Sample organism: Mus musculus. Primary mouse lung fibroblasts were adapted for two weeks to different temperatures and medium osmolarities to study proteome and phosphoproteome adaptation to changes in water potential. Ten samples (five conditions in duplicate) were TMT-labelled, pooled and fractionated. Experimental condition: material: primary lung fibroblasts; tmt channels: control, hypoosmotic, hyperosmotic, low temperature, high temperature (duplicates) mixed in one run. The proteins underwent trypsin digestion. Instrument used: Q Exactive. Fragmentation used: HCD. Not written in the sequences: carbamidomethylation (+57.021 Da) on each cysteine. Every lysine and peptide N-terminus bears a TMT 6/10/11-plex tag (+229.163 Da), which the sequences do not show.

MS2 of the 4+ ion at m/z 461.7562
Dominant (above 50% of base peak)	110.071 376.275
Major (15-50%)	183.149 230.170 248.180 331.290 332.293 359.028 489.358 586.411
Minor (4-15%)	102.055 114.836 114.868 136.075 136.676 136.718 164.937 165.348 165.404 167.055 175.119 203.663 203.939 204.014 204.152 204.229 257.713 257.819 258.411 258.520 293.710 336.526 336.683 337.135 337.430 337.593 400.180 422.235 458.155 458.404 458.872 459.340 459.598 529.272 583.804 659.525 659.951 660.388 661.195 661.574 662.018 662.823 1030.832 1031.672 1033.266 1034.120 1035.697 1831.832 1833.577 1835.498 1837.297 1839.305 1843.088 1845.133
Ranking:
* RRGEDM[Oxidation]MHPLK - 50%
* RRGEDMM[Oxidation]HPLK - 35%
The peaks do not settle the modification site.
From protein: DnaJ homolog subfamily A member 2 (Dnaja2, Q9QYJ0)
Position in protein: 111-121
Protein's organism: Mus musculus
Neutral mass: 1842.996 Da
Ion assignments for the first candidate:
m/z 376.275: y1
m/z 489.358: y2
m/z 586.411: y3
m/z 293.710: y3²⁺
m/z 422.235: b5²⁺
m/z 102.055: imm. E
m/z 110.071: imm. H
m/z 230.170: intact tag